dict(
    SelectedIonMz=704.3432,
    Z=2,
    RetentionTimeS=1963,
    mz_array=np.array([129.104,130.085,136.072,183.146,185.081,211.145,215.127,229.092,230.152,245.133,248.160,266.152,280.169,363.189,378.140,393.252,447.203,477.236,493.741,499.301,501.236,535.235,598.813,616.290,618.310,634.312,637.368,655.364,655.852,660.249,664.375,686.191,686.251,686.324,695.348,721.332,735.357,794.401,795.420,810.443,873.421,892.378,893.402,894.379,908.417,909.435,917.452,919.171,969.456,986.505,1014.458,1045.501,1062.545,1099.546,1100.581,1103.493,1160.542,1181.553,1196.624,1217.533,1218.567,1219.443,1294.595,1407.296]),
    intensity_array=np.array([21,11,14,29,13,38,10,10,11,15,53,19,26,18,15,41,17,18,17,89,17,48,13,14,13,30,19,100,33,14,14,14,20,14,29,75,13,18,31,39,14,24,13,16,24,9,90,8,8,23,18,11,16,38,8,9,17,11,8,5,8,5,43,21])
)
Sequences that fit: {"LPLS[+79.9663]PVSVGDDTK": "almost certain"}
Modifications: phosphorylation on S4
Theoretical neutral mass: 1406.6694 Da
Share of listed intensity explained: 52%
Bonds covered: 8 of 12
Peak identities:
- 248.160: y2+ +TK
- 363.189: y3+ +D
- 535.235: y5+ +GD
- 634.312: y6+ +V
- 721.332: y7+ +S
- 917.452: y9+ +PV
- 1294.595: y12+ +PLS[+79.9663]
- 211.145: b2+ +LP
- 1045.501: b10+
- 1160.542: b11+ +D
- 129.104: y1-H2O+
- 130.085: y1-NH3+
- 230.152: y2-H2O+
- 616.290: y6-H2O+
- 493.741: y10-H3PO4++
- 1099.546: y11-H3PO4+
- 1196.624: y12-H3PO4+
- 598.813: y12-H3PO4++
- 393.252: b4-H3PO4+
- 1062.545: b11-H3PO4+
- 183.146: a2+
- 655.364: precursor-H3PO4++
- 695.348: precursor-H2O++
- 378.140: internal PLS[+79.9663]

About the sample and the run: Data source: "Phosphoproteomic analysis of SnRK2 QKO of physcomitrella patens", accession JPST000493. Conditions of this sample: organism: Physcomitrella patens. Digestion of the proteins employed trypsin. Data were collected on TripleTOF 5600.